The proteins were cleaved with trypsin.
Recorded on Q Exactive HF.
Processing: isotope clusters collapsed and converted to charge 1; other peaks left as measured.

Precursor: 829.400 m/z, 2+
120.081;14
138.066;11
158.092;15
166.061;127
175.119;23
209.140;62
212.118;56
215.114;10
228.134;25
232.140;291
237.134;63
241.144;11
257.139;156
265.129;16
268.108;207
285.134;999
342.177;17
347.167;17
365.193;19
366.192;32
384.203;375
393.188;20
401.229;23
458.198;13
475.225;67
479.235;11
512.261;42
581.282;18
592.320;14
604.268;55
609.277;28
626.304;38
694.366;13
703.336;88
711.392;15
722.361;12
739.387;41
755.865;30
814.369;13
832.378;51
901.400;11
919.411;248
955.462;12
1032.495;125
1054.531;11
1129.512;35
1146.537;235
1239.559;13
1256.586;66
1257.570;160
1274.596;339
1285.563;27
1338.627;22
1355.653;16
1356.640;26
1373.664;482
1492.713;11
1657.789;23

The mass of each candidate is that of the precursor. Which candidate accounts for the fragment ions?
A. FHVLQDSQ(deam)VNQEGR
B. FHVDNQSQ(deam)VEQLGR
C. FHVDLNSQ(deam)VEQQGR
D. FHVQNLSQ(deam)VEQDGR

Best fit: D
For the b and y ions, the match counts are 7 for A, 7 for B, 7 for C and 20 for D.

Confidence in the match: almost certain, 99%
Annotation: y1 (175.119) | y2 (232.140) | y3 (347.167) | y4 (475.225) | y5 (604.268) | y6 (703.336) | y7 (832.378) | y8 (919.411) | y9 (1032.495) | y10 (1146.537) | y11 (1274.596) | y12 (1373.664) | y13 2+ (755.865) | b2 (285.134) | b3 (384.203) | b4 (512.261) | b5 (626.304) | b6 (739.387) | b8 (955.462) | b9 (1054.531) | y1-NH3 (158.092) | y2-NH3 (215.114) | y4-NH3 (458.198) | y7-H2O (814.369) | y8-H2O (901.400) | y10-NH3 (1129.512) | y11-H2O (1256.586) | y11-NH3 (1257.570) | y12-H2O (1355.653) | y12-NH3 (1356.640) | y13-H2O (1492.713) | b3-H2O (366.192) | b5-NH3 (609.277) | b6-NH3 (722.361) | a2 (257.139) | a6 (711.392) | prec (1657.789) | internal-HV-CO (209.140) | internal-VQ (228.134) | internal-HV (237.134) | internal-VQN (342.177) | internal-HVQ (365.193) | internal-HVQN (479.235) | Imm-F (120.081)